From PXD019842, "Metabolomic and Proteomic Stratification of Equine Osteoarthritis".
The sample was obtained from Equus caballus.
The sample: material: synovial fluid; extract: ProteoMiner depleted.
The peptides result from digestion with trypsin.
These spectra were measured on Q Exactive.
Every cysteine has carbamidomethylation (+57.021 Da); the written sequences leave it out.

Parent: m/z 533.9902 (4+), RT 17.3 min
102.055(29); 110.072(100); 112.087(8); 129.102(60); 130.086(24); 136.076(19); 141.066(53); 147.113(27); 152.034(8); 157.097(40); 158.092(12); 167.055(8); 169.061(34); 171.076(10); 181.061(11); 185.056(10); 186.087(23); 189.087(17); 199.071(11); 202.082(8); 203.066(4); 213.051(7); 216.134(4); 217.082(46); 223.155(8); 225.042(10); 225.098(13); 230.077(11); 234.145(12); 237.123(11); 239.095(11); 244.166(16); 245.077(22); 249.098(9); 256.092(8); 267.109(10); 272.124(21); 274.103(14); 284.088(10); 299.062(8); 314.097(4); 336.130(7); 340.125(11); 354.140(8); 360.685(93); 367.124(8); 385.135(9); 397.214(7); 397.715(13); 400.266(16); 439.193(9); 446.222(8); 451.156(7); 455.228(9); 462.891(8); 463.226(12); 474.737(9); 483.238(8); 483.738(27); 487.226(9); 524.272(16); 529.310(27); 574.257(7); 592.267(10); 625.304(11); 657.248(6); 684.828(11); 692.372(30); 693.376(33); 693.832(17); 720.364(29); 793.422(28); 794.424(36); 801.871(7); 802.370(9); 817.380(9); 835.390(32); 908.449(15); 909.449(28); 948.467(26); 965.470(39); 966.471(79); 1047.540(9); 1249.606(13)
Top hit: ANDETSEHSDVIDSRENSK, 99%
Molecular formula: C83H133N27O39 | Calculated mass: 2131.9254 Da | Explained intensity: 44% | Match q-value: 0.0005 | Protein: Secreted phosphoprotein 1 (SPP1, F7AYC1) | Protein's organism: Equus caballus
Assigned peaks: immonium E 102.055, immonium H 110.072, immonium R-NH3 112.087, y1-H2O 129.102, y1-NH3 130.086, y1 147.113, a2 158.092, b2-NH3 169.061, b2 186.087, y2-H2O 216.134, y2 234.145, b3-NH3 284.088, int SEH-H2O 336.130, int HSD 340.125, int SEH 354.140, y6^2 360.685, int HSDV 439.193, y12^3 462.891, y12^3 isotope 463.226, y8^2 474.737, int SREN 487.226, y9^2 524.272, y11^2 625.304, y12-H2O^2 684.828, y12^2 693.832, y6 720.364, y14^2 801.871, y14^2 isotope 802.370, y7-H2O 817.380, y7 835.390, y8 948.467, y9 1047.540, y11 1249.606
Likely co-fragmented peptide: VGDTYERPK, charge 2, m/z 532.77; its peaks: b2 157.097, y2 244.166, b3 272.124, y3 400.266, y4 529.310, y5 692.372, y6 793.422, y7 908.449, y8 965.470